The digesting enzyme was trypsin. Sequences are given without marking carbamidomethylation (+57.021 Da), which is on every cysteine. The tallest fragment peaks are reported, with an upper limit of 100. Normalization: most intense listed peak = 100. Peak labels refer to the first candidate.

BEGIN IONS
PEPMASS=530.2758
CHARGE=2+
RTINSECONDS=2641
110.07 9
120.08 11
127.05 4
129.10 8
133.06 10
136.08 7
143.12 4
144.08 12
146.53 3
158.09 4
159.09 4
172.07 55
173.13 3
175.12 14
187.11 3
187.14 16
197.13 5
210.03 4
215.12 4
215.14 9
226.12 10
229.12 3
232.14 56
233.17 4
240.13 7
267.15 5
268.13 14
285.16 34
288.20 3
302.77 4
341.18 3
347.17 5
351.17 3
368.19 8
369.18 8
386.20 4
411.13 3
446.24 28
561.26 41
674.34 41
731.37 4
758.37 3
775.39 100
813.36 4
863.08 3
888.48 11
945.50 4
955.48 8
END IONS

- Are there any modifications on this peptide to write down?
  No, there is none to report.

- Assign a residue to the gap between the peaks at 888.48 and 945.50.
  The gap equals 57.02 and corresponds to glycine (G), which has a residue mass of 57.02.

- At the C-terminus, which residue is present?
  Arginine, symbol R.

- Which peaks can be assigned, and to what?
  y1 +R at 175.12; y2 +G at 232.14; y3 +D at 347.17; y4 +V at 446.24; y5 +D at 561.26; y6 +L at 674.34; y7 +T at 775.39; y8 +L at 888.48; y9 +G at 945.50; b2 +NG at 172.07; b3 +L at 285.16; b4 +T at 386.20; y1-NH3 at 158.09; y2-NH3 at 215.12; y7-NH3 at 758.37; b3-H2O at 267.15; b3-NH3 at 268.13; b4-H2O at 368.19; b4-NH3 at 369.18; a2 at 144.08; int LT-CO at 187.14; int LT-H2O at 197.13; int LT at 215.14; int LD at 229.12

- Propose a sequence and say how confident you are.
  NGLTLDVDGR (prob. 99%)

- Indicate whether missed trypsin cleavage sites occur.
  Missed cleavages: none.